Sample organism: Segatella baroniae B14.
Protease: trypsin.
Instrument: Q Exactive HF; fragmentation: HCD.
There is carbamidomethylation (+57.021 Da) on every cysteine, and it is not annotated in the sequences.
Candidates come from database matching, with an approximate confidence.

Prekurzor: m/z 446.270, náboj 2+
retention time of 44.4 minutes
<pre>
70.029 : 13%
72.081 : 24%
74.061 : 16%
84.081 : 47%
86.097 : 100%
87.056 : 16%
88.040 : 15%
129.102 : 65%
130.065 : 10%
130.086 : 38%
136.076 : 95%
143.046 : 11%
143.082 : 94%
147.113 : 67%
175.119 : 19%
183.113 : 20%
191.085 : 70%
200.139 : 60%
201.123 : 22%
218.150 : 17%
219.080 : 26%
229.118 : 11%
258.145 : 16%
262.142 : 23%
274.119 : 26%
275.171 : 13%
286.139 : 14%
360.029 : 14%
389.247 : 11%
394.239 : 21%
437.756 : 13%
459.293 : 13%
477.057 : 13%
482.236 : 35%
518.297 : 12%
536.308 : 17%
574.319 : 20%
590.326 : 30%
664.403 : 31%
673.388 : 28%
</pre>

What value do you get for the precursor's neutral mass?
(m/z − 1.00728) × 2 = 890.525 Da.

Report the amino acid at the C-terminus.
The residue is lysine (K).

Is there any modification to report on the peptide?
The answer is no.

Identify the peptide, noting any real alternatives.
{"NLKEFIK": "very high, 99%"}

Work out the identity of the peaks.
147.113,y1
536.308,y4
664.403,y5
389.247,y6^2
129.102,y1-H2O
130.086,y1-NH3
518.297,y4-H2O
87.056,a1
200.139,a2
437.756,prec-NH3^2
84.081,immonium K-NH3
86.097,immonium L/I

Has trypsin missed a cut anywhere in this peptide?
1 found, after K3.

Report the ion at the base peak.
m/z 86.097 is identified as immonium L/I, representing the immonium ion of leucine or isoleucine.

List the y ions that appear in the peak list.
y1, y4, y5 and y6.